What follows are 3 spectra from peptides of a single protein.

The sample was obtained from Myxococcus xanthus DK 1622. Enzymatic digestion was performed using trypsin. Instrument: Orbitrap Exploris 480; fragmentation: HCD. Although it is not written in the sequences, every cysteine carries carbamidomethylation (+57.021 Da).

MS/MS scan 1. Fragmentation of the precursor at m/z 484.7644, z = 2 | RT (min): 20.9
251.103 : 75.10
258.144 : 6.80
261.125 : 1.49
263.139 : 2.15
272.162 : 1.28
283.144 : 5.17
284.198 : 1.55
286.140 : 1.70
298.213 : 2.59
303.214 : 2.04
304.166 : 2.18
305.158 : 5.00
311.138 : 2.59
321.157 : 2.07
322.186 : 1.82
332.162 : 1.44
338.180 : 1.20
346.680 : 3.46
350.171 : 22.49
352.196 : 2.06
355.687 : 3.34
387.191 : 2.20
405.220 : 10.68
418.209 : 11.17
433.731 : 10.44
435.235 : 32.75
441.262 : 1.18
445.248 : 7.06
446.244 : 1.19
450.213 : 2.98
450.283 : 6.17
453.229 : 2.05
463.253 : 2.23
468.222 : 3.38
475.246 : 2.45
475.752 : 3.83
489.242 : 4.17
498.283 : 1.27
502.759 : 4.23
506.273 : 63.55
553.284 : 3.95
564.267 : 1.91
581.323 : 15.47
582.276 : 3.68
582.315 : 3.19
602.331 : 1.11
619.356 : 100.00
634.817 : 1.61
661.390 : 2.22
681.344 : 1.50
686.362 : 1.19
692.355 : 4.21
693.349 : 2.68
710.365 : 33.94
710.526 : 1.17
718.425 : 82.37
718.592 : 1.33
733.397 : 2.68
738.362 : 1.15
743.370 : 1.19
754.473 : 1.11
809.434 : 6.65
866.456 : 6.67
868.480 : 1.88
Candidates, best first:
  SYVLAPYR	confident
Fragment assignments:
251.103 : 75.10 <b2>
258.144 : 6.80 <n/a>
261.125 : 1.49 <internal PY>
263.139 : 2.15 <internal YV>
272.162 : 1.28 <n/a>
283.144 : 5.17 <n/a>
284.198 : 1.55 <internal VLA>
286.140 : 1.70 <n/a>
298.213 : 2.59 <n/a>
303.214 : 2.04 <n/a>
304.166 : 2.18 <n/a>
305.158 : 5.00 <n/a>
311.138 : 2.59 <n/a>
321.157 : 2.07 <y2-NH3>
322.186 : 1.82 <n/a>
332.162 : 1.44 <b3-H2O>
338.180 : 1.20 <y2>
346.680 : 3.46 <n/a>
350.171 : 22.49 <b3>
352.196 : 2.06 <n/a>
355.687 : 3.34 <n/a>
387.191 : 2.20 <n/a>
405.220 : 10.68 <n/a>
418.209 : 11.17 <y3-NH3>
433.731 : 10.44 <n/a>
435.235 : 32.75 <y3>
441.262 : 1.18 <n/a>
445.248 : 7.06 <b4-H2O>
446.244 : 1.19 <n/a>
450.213 : 2.98 <n/a>
450.283 : 6.17 <n/a>
453.229 : 2.05 <n/a>
463.253 : 2.23 <b4>
468.222 : 3.38 <n/a>
475.246 : 2.45 <n/a>
475.752 : 3.83 <n/a>
489.242 : 4.17 <y4-NH3>
498.283 : 1.27 <n/a>
502.759 : 4.23 <n/a>
506.273 : 63.55 <y4>
553.284 : 3.95 <n/a>
564.267 : 1.91 <n/a>
581.323 : 15.47 <n/a>
582.276 : 3.68 <n/a>
582.315 : 3.19 <n/a>
602.331 : 1.11 <y5-NH3>
619.356 : 100.00 <y5>
634.817 : 1.61 <n/a>
661.390 : 2.22 <n/a>
681.344 : 1.50 <n/a>
686.362 : 1.19 <n/a>
692.355 : 4.21 <n/a>
693.349 : 2.68 <n/a>
710.365 : 33.94 <n/a>
710.526 : 1.17 <n/a>
718.425 : 82.37 <y6>
718.592 : 1.33 <n/a>
733.397 : 2.68 <n/a>
738.362 : 1.15 <n/a>
743.370 : 1.19 <n/a>
754.473 : 1.11 <n/a>
809.434 : 6.65 <n/a>
866.456 : 6.67 <n/a>
868.480 : 1.88 <n/a>

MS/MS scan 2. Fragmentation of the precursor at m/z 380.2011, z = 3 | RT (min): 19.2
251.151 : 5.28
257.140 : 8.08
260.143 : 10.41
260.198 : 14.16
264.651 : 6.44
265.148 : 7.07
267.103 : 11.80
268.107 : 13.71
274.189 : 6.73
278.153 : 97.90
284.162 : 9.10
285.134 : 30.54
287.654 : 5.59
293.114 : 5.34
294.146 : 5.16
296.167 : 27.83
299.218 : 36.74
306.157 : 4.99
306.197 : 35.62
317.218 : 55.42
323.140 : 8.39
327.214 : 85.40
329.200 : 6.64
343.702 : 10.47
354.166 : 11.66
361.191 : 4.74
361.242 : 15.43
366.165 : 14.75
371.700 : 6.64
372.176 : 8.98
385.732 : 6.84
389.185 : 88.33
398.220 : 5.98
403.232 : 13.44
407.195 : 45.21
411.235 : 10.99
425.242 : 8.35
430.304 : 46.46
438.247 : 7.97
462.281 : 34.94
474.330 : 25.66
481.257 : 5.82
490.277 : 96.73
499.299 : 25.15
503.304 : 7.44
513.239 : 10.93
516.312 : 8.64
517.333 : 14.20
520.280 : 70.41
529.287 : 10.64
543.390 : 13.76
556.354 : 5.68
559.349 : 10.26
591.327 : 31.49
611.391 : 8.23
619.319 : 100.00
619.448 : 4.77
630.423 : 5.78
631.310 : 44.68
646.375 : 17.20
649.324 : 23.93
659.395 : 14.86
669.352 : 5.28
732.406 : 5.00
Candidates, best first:
  GRLYELEMK	confident
Fragment assignments:
251.151 : 5.28 <n/a>
257.140 : 8.08 <n/a>
260.143 : 10.41 <y2-H2O>
260.198 : 14.16 <n/a>
264.651 : 6.44 <n/a>
265.148 : 7.07 <n/a>
267.103 : 11.80 <n/a>
268.107 : 13.71 <n/a>
274.189 : 6.73 <n/a>
278.153 : 97.90 <y2>
284.162 : 9.10 <n/a>
285.134 : 30.54 <n/a>
287.654 : 5.59 <n/a>
293.114 : 5.34 <internal YE>
294.146 : 5.16 <n/a>
296.167 : 27.83 <n/a>
299.218 : 36.74 <a3>
306.157 : 4.99 <n/a>
306.197 : 35.62 <n/a>
317.218 : 55.42 <n/a>
323.140 : 8.39 <n/a>
327.214 : 85.40 <b3>
329.200 : 6.64 <n/a>
343.702 : 10.47 <n/a>
354.166 : 11.66 <internal ELE-H2O>
361.191 : 4.74 <n/a>
361.242 : 15.43 <n/a>
366.165 : 14.75 <n/a>
371.700 : 6.64 <n/a>
372.176 : 8.98 <internal ELE>
385.732 : 6.84 <n/a>
389.185 : 88.33 <y3-H2O>
398.220 : 5.98 <n/a>
403.232 : 13.44 <n/a>
407.195 : 45.21 <y3>
411.235 : 10.99 <n/a>
425.242 : 8.35 <n/a>
430.304 : 46.46 <n/a>
438.247 : 7.97 <n/a>
462.281 : 34.94 <a4>
474.330 : 25.66 <n/a>
481.257 : 5.82 <n/a>
490.277 : 96.73 <b4>
499.299 : 25.15 <n/a>
503.304 : 7.44 <n/a>
513.239 : 10.93 <n/a>
516.312 : 8.64 <n/a>
517.333 : 14.20 <n/a>
520.280 : 70.41 <y4>
529.287 : 10.64 <n/a>
543.390 : 13.76 <n/a>
556.354 : 5.68 <n/a>
559.349 : 10.26 <n/a>
591.327 : 31.49 <a5>
611.391 : 8.23 <n/a>
619.319 : 100.00 <b5>
619.448 : 4.77 <n/a>
630.423 : 5.78 <n/a>
631.310 : 44.68 <y5-H2O>
646.375 : 17.20 <n/a>
649.324 : 23.93 <y5>
659.395 : 14.86 <n/a>
669.352 : 5.28 <n/a>
732.406 : 5.00 <b6>

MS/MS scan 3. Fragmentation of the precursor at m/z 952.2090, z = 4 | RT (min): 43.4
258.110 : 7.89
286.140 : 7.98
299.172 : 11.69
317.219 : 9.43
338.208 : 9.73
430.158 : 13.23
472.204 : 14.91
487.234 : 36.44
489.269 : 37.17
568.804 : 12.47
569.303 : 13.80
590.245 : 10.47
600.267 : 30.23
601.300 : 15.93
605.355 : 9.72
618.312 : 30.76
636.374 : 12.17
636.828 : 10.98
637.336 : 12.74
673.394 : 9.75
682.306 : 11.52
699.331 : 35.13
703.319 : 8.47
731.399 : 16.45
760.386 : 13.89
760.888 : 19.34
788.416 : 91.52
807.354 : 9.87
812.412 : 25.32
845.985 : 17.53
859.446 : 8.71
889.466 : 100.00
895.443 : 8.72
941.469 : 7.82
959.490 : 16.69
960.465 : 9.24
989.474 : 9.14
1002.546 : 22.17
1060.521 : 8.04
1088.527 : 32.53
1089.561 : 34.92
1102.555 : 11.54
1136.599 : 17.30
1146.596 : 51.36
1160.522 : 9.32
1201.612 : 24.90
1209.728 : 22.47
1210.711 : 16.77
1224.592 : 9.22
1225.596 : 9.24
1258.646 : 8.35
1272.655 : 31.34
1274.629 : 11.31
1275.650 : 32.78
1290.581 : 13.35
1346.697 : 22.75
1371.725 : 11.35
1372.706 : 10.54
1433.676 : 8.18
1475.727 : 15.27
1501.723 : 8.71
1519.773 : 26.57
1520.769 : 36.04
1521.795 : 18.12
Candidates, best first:
  GLDDAQVLFELAVEANDEATTQEAEGSLTGLEGDVAK	confident
Fragment assignments:
258.110 : 7.89 <internal QE>
286.140 : 7.98 <b3>
299.172 : 11.69 <internal AQV>
317.219 : 9.43 <y3>
338.208 : 9.73 <n/a>
430.158 : 13.23 <internal DDAQ>
472.204 : 14.91 <b5>
487.234 : 36.44 <n/a>
489.269 : 37.17 <y5>
568.804 : 12.47 <n/a>
569.303 : 13.80 <n/a>
590.245 : 10.47 <n/a>
600.267 : 30.23 <b6>
601.300 : 15.93 <n/a>
605.355 : 9.72 <n/a>
618.312 : 30.76 <y6>
636.374 : 12.17 <n/a>
636.828 : 10.98 <n/a>
637.336 : 12.74 <n/a>
673.394 : 9.75 <n/a>
682.306 : 11.52 <b7-NH3>
699.331 : 35.13 <b7>
703.319 : 8.47 <n/a>
731.399 : 16.45 <y7>
760.386 : 13.89 <n/a>
760.888 : 19.34 <n/a>
788.416 : 91.52 <y8>
807.354 : 9.87 <n/a>
812.412 : 25.32 <b8>
845.985 : 17.53 <n/a>
859.446 : 8.71 <n/a>
889.466 : 100.00 <y9>
895.443 : 8.72 <n/a>
941.469 : 7.82 <b9-H2O>
959.490 : 16.69 <b9>
960.465 : 9.24 <n/a>
989.474 : 9.14 <n/a>
1002.546 : 22.17 <y10>
1060.521 : 8.04 <n/a>
1088.527 : 32.53 <b10>
1089.561 : 34.92 <n/a>
1102.555 : 11.54 <n/a>
1136.599 : 17.30 <n/a>
1146.596 : 51.36 <y12>
1160.522 : 9.32 <n/a>
1201.612 : 24.90 <b11>
1209.728 : 22.47 <n/a>
1210.711 : 16.77 <n/a>
1224.592 : 9.22 <n/a>
1225.596 : 9.24 <n/a>
1258.646 : 8.35 <n/a>
1272.655 : 31.34 <b12>
1274.629 : 11.31 <n/a>
1275.650 : 32.78 <y13>
1290.581 : 13.35 <n/a>
1346.697 : 22.75 <y14>
1371.725 : 11.35 <b13>
1372.706 : 10.54 <n/a>
1433.676 : 8.18 <n/a>
1475.727 : 15.27 <y15>
1501.723 : 8.71 <n/a>
1519.773 : 26.57 <n/a>
1520.769 : 36.04 <n/a>
1521.795 : 18.12 <n/a>

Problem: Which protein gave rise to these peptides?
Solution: Peptide chain release factor 2 (prfB, Q1D377).

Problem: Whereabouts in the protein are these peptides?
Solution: GLDDAQVLFELAVEANDEATTQEAEGSLTGLEGDVAK (74-110), GRLYELEMK (291-299), SYVLAPYR (323-330).

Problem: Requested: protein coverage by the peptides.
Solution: 54 out of 373 residues (14%).